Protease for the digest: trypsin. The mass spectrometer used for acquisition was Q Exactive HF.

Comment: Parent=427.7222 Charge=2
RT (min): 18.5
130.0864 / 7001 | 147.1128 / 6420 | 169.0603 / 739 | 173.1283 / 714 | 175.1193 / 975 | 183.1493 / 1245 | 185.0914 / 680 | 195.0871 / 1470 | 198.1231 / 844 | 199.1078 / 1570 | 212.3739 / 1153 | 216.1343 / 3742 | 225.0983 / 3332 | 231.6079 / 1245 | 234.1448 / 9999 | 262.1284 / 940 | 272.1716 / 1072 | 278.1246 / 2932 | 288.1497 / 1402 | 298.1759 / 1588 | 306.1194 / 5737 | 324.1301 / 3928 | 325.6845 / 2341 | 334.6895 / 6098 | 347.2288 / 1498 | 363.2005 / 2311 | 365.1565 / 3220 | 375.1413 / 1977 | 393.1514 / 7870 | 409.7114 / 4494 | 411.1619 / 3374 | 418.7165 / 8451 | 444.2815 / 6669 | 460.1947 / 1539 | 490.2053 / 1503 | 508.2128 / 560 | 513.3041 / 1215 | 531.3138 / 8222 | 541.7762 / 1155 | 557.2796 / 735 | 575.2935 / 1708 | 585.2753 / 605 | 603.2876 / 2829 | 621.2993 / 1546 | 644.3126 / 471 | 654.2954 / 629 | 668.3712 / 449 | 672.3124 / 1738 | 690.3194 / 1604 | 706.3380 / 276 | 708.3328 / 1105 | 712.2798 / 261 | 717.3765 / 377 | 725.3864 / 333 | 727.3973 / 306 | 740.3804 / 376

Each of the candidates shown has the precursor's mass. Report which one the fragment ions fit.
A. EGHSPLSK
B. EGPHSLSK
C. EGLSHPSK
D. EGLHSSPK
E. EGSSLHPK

The answer is A, EGHSPLSK. Totals of matched b and y ions: 13 for A, 10 for B, 8 for C, 6 for D and 6 for E.

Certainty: 0.99
Annotated peaks: 130.0864: y1-NH3 | 147.1128: y1 | 169.0603: b2-H2O | 185.0914: SP internal | 195.0871: GH internal | 216.1343: y2-H2O | 225.0983: HS internal | 234.1448: y2 | 298.1759: SPL internal | 306.1194: b3-H2O | 324.1301: b3 | 325.6845: y6-H2O 2+ | 334.6895: y6 2+ | 347.2288: y3 | 363.2005: y7 2+ | 393.1514: b4-H2O | 411.1619: b4 | 418.7165: precursor-H2O 2+ | 444.2815: y4 | 490.2053: b5-H2O | 508.2128: b5 | 513.3041: y5-H2O | 531.3138: y5 | 603.2876: b6-H2O | 621.2993: b6 | 668.3712: y6 | 690.3194: b7-H2O | 708.3328: b7